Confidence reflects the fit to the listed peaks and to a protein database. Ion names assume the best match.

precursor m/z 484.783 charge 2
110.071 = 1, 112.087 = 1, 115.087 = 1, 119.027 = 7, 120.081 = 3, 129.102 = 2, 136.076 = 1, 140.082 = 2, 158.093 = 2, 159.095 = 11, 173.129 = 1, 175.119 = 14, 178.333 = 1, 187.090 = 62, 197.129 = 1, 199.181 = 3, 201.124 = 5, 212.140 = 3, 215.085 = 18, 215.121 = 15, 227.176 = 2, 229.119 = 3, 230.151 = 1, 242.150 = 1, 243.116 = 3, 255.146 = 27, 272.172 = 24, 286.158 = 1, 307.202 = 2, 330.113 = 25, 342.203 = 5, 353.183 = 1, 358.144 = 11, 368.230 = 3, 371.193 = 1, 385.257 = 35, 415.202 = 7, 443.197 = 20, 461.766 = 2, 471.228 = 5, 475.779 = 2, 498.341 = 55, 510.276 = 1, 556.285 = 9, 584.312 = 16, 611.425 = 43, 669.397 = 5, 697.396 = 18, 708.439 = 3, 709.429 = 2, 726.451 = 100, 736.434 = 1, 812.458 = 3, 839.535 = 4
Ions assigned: -
Match: no confident match
Neutral mass: 967.551 Da

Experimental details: The sample was obtained from Homo sapiens. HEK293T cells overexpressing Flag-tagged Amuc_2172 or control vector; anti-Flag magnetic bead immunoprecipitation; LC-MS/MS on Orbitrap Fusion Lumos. Conditions of this sample: strain: HEK293T; material: cells; genotype: control vector; treatment: control (empty vector); extract: anti-Flag immunoprecipitation. Peptides were produced with trypsin as the protease. Precursors were fragmented using HCD; instrument: Orbitrap Fusion Lumos.